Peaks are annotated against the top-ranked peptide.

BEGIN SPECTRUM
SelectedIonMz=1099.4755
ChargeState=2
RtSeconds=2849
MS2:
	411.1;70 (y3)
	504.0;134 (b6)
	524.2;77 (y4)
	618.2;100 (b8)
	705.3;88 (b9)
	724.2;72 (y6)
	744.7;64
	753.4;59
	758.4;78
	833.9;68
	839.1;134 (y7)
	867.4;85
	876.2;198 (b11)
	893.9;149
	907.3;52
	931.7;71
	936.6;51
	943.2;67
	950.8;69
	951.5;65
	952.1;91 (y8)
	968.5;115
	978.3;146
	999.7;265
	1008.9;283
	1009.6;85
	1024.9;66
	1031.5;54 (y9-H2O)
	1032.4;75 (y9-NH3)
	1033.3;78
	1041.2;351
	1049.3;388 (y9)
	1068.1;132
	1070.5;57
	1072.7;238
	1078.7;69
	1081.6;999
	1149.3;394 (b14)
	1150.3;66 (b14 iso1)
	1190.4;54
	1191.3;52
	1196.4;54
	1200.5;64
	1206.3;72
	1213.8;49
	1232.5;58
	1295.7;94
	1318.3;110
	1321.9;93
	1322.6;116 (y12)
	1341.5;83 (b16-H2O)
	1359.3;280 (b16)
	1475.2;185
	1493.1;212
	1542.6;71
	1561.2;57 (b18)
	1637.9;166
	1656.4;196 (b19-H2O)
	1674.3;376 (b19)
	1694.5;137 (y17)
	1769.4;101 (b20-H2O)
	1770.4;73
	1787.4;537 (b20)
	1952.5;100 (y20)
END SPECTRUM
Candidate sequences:
- MGGSGNGGSGNTGDPLDSILNDY [0.99]
Error: +6.1 ppm
Matched intensity: 43%
Bonds covered: 12 of 22
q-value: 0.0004
Protein: PTS system mannose-specific IIC component (C8U37_10882, A0A2T5IL07)
Species: Trichococcus patagoniensis
Measured neutral mass: 2196.936 Da
Stretches of unproven order: M1-G3, S4-N6, G10-N11, T12-D14, N21-Y23

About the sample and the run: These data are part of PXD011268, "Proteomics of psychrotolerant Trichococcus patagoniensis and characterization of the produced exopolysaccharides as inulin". The material is from Trichococcus patagoniensis. The sample: strain: DSM 18806T; material: cells; treatment: growth at 30 °C; extract: French press lysate, in-gel tryptic digest; fraction: gel slice b. Peptides were generated by digestion with trypsin. Acquired on LTQ Orbitrap with CID. Fragment m/z values are accurate only to about 0.5.